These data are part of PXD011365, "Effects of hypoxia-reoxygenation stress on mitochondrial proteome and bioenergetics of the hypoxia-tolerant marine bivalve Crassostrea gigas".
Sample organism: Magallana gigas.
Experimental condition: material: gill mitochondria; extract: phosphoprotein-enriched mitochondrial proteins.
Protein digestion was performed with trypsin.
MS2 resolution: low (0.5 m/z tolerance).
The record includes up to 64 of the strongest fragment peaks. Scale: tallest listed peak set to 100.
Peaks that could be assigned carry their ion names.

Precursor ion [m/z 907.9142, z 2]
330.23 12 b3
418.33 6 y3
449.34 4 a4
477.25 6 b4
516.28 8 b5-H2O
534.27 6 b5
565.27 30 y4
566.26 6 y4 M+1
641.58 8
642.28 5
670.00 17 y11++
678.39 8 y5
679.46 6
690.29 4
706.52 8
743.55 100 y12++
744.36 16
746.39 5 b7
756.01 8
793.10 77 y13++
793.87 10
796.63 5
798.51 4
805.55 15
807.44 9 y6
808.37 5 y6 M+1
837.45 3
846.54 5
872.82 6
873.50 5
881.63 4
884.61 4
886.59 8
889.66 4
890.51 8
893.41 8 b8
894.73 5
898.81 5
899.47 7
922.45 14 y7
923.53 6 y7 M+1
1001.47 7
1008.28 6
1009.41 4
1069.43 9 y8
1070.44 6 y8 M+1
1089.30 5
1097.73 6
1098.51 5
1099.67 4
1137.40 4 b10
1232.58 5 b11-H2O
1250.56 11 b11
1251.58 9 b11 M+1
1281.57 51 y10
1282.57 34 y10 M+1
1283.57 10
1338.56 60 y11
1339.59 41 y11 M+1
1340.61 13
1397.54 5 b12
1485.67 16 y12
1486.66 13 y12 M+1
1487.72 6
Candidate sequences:
1) TEVFGPDFDEIFQDR (confidence 99%)
Monoisotopic mass: 1813.8159 Da
Error: -1.1 ppm
Explained intensity: 73%
Backbone bonds with an ion: 10 of 14
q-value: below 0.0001
Protein's organism: Magallana gigas